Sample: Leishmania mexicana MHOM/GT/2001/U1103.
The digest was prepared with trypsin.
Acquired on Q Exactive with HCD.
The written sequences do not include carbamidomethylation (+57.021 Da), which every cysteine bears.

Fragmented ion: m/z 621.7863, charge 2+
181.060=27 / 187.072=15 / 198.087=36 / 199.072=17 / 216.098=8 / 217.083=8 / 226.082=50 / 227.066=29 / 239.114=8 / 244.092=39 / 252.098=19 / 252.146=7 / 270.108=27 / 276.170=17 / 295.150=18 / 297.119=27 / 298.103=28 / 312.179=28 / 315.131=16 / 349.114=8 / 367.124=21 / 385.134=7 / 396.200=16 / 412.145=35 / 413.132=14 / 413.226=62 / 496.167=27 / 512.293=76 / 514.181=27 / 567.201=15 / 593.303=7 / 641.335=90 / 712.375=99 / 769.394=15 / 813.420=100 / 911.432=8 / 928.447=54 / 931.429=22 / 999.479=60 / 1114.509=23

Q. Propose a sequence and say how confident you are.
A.
1) QDADTAEVTHR, fairly high

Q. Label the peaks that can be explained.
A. 312.18 is y2 +HR | 413.23 is y3 +T | 512.29 is y4 +V | 641.34 is y5 +E | 712.38 is y6 +A | 813.42 is y7 +T | 928.45 is y8 +D | 999.48 is y9 +A | 1114.51 is y10 +D | 244.09 is b2 +QD | 315.13 is b3 +A | 295.15 is y2-NH3 | 396.20 is y3-NH3 | 226.08 is b2-H2O | 227.07 is b2-NH3 | 297.12 is b3-H2O | 298.10 is b3-NH3 | 412.15 is b4-H2O | 413.13 is b4-NH3 | 514.18 is b5-NH3 | 216.10 is a2 | 187.07 is DA internal | 199.07 is DT-H2O internal | 217.08 is DT internal | 239.11 is TH internal

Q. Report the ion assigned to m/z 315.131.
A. The signal at m/z 315.131 corresponds to b3, namely the first 3 residues (QDA), charge 1+.

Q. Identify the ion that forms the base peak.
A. m/z 813.420 is due to y7, that is, the last 7 residues (TAEVTHR), charge 1+.